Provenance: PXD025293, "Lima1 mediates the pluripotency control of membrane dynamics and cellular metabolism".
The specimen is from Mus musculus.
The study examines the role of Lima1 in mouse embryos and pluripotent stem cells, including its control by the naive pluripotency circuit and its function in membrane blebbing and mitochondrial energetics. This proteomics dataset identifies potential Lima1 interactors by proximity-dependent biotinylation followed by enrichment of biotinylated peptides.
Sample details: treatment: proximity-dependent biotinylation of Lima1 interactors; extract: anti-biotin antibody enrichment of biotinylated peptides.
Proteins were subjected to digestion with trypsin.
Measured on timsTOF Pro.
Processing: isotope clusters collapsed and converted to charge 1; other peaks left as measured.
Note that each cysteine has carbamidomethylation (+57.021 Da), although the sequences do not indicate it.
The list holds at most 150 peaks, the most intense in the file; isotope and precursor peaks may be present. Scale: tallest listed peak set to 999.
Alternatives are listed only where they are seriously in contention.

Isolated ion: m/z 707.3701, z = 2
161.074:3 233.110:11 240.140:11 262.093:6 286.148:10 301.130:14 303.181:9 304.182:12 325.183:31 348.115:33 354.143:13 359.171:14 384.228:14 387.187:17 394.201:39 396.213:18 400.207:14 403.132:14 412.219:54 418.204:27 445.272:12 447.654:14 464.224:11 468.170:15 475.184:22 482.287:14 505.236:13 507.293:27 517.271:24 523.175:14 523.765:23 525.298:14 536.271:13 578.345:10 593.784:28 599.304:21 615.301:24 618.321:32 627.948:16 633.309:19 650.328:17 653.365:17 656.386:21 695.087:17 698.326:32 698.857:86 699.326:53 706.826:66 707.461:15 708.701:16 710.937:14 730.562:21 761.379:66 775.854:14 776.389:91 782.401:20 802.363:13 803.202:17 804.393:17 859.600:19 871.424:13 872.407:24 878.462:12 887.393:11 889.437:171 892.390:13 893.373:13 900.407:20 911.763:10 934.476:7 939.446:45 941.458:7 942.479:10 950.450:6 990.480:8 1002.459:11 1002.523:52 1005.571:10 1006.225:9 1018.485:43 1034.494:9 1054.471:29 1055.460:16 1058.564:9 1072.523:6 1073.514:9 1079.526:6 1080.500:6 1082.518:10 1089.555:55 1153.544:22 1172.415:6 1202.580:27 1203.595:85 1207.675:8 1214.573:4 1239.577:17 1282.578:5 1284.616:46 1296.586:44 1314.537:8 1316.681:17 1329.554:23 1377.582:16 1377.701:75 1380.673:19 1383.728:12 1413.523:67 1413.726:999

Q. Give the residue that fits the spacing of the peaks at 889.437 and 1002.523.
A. Between the peaks lies a gap of 113.086, matching leucine or isoleucine (L/I), for which the residue mass is 113.084.

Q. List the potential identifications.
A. PLNSIQENTELR - confident, 99%

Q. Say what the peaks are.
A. 325.183: b3+; 412.219: b4+; 507.293: b5-H2O+; 525.298: b5+; 536.271: y9-H2O++; 593.784: y10-NH3++; 650.328: y11-NH3++; 653.365: b6+; 698.857: p-NH3++; 761.379: y6+; 782.401: b7+; 871.424: y7-H2O+; 872.407: y7-NH3+; 889.437: y7+; 1002.523: y8+; 1072.523: y9-NH3+; 1089.555: y9+; 1203.595: y10+; 1316.681: y11+; 1413.726: p+

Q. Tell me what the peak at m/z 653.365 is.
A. What appears at m/z 653.365 is b6+, namely the first 6 residues (PLNSIQ), charge 1+.

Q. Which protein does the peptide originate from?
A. Kinesin-like protein KIF11 (Kif11, Q6P9P6), residues 745 to 756.

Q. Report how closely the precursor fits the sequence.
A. Calculation gives m/z 707.3703, hence an error of -0.2 ppm.